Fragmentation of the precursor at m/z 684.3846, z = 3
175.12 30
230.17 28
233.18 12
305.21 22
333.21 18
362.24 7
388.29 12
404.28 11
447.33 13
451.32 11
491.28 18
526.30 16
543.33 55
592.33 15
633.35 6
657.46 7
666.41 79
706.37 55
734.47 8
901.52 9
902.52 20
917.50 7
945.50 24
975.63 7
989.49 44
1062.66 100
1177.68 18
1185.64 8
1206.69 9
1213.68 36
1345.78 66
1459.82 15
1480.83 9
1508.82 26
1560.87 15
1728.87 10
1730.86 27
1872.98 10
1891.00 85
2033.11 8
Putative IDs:
1) (tmtpro)-GETNPADSK(tmtpro)PGTIR (very high)
Modified residues: a TMTpro tag on the N-terminus and a TMTpro tag on K9
Mass error: +0.8 ppm
Explained intensity: 53%
Backbone bonds with an ion: 9 of 13
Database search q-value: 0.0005
Measured neutral mass: 2050.132 Da
Order taken from the database: P5-A6, P10-I13
Peak assignments: 175.12 (y1); 543.33 (y5); 975.63 (y6); 1062.66 (y7); 1177.68 (y8); 1345.78 (y10); 1459.82 (y11); 1560.87 (y12); 362.24 (b1); 491.28 (b2); 592.33 (b3); 706.37 (b4); 989.49 (b7); 1508.82 (b9); 526.30 (y5-NH3); 1480.83 (a9); 305.21 (tag ion)

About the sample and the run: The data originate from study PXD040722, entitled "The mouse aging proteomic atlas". Material from Mus musculus was analysed. Sample conditions: strain: C57BL/6J; genotype: wild type; mixed in run: ages 6, 15, 24 and 30 months. Proteolysis: trypsin. The instrument was Orbitrap Fusion Lumos.